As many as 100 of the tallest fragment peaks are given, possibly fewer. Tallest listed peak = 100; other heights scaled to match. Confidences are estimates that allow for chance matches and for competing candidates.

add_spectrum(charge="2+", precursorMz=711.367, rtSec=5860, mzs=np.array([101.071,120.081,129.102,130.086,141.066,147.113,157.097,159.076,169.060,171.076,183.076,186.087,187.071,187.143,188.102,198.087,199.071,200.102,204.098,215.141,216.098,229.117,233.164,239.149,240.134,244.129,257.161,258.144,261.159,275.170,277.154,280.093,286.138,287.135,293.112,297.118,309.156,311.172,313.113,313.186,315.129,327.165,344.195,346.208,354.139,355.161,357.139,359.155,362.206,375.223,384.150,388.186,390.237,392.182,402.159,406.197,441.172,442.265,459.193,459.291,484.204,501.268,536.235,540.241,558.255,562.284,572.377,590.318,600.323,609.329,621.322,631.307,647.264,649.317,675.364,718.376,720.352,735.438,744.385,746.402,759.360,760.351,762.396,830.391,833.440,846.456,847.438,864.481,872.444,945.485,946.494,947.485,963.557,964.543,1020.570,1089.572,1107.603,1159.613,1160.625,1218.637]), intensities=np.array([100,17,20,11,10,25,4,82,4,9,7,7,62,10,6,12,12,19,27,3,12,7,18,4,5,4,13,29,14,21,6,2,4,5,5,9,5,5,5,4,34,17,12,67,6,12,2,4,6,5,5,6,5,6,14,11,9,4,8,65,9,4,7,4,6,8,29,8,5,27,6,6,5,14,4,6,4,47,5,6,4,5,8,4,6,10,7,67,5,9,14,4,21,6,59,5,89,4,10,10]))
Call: DAQSGVEYLLAQK
ID confidence: 99%
Mods: none
Formula: C62H100N16O22
Calculated mass: 1420.7198 Da
Matched intensity: 71%
Measured neutral mass: 1420.719 Da
Residues the ladder does not order: D1-A2
Ion assignments:
- 101.071: imm Q
- 1107.603: y10
- 159.076: a2
- 346.208: y3
- 864.481: y7
- 459.291: y4
- 187.071: b2
- 1020.570: y9
- 735.438: y6
- 315.129: b3
- 258.144: y2-NH3
- 572.377: y5
- 609.329: y11-H2O++
- 147.113: y1
- 275.170: y2
- 963.557: y8
- 129.102: y1-H2O
- 200.102: AQ internal
- 402.159: b4
- 257.161: y2-H2O
- 198.087: QS-H2O internal
- 216.098: QS internal
- 130.086: y1-NH3
- 406.197: EYL internal
- 1218.637: y11-NH3
- 441.172: b5-H2O
- 297.118: b3-H2O
- 229.117: VE internal
- 388.186: EYL-H2O internal
- 558.255: b6
- 277.154: YL internal
- 392.182: VEY internal
- 188.102: QS-CO internal
- 390.237: YLL internal
- 293.112: EY internal
- 287.135: a3
- 384.150: b4-H2O
- 286.138: GVE internal
- 442.265: y4-NH3
- 313.186: LAQ internal
- 157.097: GV internal
- 244.129: SGV internal
- 540.241: b6-H2O
- 169.060: b2-H2O

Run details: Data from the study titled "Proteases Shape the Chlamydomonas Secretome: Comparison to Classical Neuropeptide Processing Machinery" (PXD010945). The sample is from Chlamydomonas reinhardtii. Proteolysis was carried out with trypsin. MS instrument: Orbitrap Fusion.